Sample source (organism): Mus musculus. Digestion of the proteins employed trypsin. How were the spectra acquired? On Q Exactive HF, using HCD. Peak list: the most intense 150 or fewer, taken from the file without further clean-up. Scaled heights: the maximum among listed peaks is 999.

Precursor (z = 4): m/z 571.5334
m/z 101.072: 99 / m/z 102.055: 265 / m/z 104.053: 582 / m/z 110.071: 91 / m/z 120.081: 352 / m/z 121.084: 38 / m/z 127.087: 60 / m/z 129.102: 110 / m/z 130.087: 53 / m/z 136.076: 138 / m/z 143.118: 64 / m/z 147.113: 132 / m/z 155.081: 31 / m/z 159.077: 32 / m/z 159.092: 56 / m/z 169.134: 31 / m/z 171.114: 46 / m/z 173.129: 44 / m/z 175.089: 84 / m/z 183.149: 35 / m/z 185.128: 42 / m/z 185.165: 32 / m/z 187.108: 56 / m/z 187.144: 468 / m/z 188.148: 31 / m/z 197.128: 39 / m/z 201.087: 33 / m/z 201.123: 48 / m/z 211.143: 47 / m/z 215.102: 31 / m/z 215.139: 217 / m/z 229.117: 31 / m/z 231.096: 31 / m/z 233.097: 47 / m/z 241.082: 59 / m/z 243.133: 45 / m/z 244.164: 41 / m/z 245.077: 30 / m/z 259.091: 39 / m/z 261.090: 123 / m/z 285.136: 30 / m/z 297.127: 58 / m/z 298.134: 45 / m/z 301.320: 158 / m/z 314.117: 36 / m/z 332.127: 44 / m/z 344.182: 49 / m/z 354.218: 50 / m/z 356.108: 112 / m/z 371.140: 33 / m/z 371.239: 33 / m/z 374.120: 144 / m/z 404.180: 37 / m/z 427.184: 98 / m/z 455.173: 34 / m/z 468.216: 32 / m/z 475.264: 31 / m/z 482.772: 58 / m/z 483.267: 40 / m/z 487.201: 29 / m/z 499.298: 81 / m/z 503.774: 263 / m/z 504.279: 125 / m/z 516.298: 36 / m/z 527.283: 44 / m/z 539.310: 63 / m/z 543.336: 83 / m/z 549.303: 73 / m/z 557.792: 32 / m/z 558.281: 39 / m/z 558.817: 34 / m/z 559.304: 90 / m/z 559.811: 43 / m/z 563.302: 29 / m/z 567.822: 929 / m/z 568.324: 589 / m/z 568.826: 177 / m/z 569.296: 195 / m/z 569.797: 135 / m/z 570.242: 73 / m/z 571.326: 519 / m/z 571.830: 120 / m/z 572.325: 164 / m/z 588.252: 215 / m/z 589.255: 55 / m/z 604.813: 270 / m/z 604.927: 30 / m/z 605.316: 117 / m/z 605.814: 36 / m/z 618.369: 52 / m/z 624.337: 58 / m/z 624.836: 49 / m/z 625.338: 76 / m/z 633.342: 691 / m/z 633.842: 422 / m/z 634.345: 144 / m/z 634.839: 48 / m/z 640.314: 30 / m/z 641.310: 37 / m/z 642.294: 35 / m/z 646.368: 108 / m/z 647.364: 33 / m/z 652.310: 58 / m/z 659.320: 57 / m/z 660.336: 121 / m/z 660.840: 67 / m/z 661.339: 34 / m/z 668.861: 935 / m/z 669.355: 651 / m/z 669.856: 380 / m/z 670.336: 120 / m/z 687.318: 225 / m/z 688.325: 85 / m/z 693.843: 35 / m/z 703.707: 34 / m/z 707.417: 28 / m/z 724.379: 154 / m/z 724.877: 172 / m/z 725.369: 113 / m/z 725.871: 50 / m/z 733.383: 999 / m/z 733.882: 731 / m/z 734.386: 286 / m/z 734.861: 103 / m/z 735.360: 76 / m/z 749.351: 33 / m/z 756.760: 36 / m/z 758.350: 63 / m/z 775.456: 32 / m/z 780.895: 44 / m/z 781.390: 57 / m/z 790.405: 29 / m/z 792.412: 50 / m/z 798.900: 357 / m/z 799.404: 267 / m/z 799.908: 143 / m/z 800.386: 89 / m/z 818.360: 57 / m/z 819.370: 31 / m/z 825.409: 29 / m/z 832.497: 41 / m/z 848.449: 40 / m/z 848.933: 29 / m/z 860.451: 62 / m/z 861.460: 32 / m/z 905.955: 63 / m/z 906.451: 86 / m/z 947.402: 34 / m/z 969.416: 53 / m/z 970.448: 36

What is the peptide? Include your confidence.
TLEEDVMEAMGIQETRRFK 0.99

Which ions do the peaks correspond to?
y1 (147.113); y5 2+ (354.218); y7 2+ (482.772); y8 2+ (539.310); y9 2+ (567.822); y10 2+ (633.342); y11 2+ (668.861); y12 2+ (733.383); y13 2+ (798.900); y15 2+ (905.955); b2 (215.139); b3 (344.182); b5 (588.252); b6 (687.318); b7 (818.360); b8 (947.402); y1-H2O (129.102); y1-NH3 (130.087); y9-H2O 2+ (558.817); y9-NH3 2+ (559.304); y10-H2O 2+ (624.337); y12-H2O 2+ (724.379); b2-H2O (197.128); a2 (187.144); a6 (659.320); internal GI-CO (143.118); internal GI (171.114); internal DV-CO (187.108); internal EA (201.087); internal DV (215.102); internal ET (231.096); internal ME-CO (233.097); internal EE-H2O (241.082); internal LE (243.133); internal ED (245.077); internal EE (259.091); internal ME (261.090); internal MEA-H2O (314.117); internal MEA (332.127); internal EED-H2O (356.108); internal EED (374.120); internal LEED (487.201); Q immonium (101.072); E immonium (102.055); M immonium (104.053); F immonium (120.081); F immonium 13C (121.084); a2 13C (188.148); y9-NH3 2+ 13C (559.811); y9 2+ 13C (568.324); y9 2+ 13C2 (568.826); b5 13C (589.255); y10-H2O 2+ 13C (624.836); y10 2+ 13C (633.842); y10 2+ 13C2 (634.345); b6 13C (688.325); y12-H2O 2+ 13C (724.877); y12 2+ 13C (733.882); y12 2+ 13C2 (734.386); y13 2+ 13C (799.404); y13 2+ 13C2 (799.908); b7 13C (819.370); y15 2+ 13C (906.451)

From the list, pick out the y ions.
y1, y5, y7, y8, y9, y10, y11, y12, y13 and y15.

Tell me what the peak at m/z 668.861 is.
Assignment for m/z 668.861: y11 2+, i.e. the last 11 residues (AMGIQETRRFK), charge 2+.

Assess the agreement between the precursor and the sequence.
Calc. m/z 571.5332, error +0.4 ppm.